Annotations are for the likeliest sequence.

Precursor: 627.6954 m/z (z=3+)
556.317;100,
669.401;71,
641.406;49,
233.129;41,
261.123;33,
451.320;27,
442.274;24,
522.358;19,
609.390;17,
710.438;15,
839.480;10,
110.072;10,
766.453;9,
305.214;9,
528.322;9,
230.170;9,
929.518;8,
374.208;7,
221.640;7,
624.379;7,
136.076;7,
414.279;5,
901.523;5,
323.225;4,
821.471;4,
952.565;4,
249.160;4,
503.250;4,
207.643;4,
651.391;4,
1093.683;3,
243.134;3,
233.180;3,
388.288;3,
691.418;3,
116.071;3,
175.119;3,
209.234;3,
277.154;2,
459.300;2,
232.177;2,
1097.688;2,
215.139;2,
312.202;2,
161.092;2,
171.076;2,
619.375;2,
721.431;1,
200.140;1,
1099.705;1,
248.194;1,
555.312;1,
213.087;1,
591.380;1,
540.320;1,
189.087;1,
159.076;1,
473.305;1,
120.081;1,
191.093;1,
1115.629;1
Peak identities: {"451.320": "y1 +K[TMTpro]", "522.358": "y2 +A", "609.390": "y3 +S", "710.438": "y4 +T", "839.480": "y5 +E", "952.565": "y6 +I", "1115.629": "y7 +Y", "442.274": "b1 +[TMTpro]-H", "221.640": "b1++", "556.317": "b2 +N", "669.401": "b3 +I", "766.453": "b4 +P", "929.518": "b5 +Y", "591.380": "y3-H2O", "821.471": "y5-H2O", "651.391": "b3-H2O", "414.279": "a1", "528.322": "a2", "641.406": "a3", "901.523": "a5", "159.076": "internal SA", "161.092": "internal TS-CO", "171.076": "internal TS-H2O", "189.087": "internal TS", "215.139": "internal IE-CO", "233.129": "internal PY-CO", "243.134": "internal IE", "249.160": "internal YI-CO", "261.123": "internal PY", "277.154": "internal YI", "374.208": "internal IPY", "503.250": "internal PYIE", "110.072": "imm. H", "136.076": "imm. Y", "305.214": "tag ion"}
Match: [TMTpro]-HNIPYIETSAK[TMTpro]
Confidence: 0.99
Mods: a TMTpro tag on the N-terminus and a TMTpro tag on K11
Calculated monoisotopic mass: 1880.0653 Da
Matched intensity: 89%
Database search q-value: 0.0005
Protein match: Ras-related protein M-Ras (MRAS, O14807)
Protein's organism: Homo sapiens
Observed mass: 1880.064 Da
Residues whose order the peaks leave open: none

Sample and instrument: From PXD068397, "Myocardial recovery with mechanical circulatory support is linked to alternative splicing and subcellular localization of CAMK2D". Origin (species): Homo sapiens. Protein digestion was performed with trypsin. The measurements were made on Q Exactive HF-X. The peak lists were processed by MaxQuant, which moves fragments of known charge to their 1+ m/z.